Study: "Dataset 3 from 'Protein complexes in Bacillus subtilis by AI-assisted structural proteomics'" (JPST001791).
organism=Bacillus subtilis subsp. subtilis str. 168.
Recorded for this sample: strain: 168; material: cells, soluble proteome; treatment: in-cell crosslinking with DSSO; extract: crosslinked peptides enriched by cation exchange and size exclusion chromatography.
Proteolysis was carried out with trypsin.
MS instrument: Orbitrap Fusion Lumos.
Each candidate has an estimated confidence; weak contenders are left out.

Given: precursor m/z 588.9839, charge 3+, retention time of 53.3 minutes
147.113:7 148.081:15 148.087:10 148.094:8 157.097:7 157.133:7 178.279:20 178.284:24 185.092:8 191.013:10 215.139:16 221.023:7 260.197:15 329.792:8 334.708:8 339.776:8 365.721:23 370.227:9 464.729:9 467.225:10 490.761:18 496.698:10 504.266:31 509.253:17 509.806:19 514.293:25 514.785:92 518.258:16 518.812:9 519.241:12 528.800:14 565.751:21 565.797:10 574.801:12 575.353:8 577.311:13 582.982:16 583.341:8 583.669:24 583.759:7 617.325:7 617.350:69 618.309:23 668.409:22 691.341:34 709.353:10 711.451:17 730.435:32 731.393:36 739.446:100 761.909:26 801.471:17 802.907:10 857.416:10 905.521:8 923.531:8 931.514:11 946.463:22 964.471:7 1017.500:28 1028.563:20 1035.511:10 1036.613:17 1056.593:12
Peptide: EISEHIPSAALIEDIK, probability 99%
Modified residues: none | Theoretical neutral mass: 1763.9305 Da | Backbone bonds with an ion: 8 of 15 | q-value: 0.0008 | Taxon: Bacillus subtilis | Observed mass: 1763.930 Da | Order not shown by the fragments: E1-I2, S3-I6, P7-A9, E13-D14
Explained peaks: 147.113 [y1], 260.197 [y2], 504.266 [y4], 617.350 [y5], 730.435 [y6], 365.721 [y6²⁺], 801.471 [y7], 1056.593 [y10], 528.800 [y10²⁺], 761.909 [y14²⁺], 709.353 [b6], 964.471 [b9], 1035.511 [b10], 518.258 [b10²⁺], 574.801 [b11²⁺], 691.341 [b6-H2O], 946.463 [b9-H2O], 1017.500 [b10-H2O], 509.253 [b10-H2O²⁺], 565.797 [b11-H2O²⁺], 215.139 [a2], 582.982 [p-H2O³⁺], 467.225 [ISEH internal]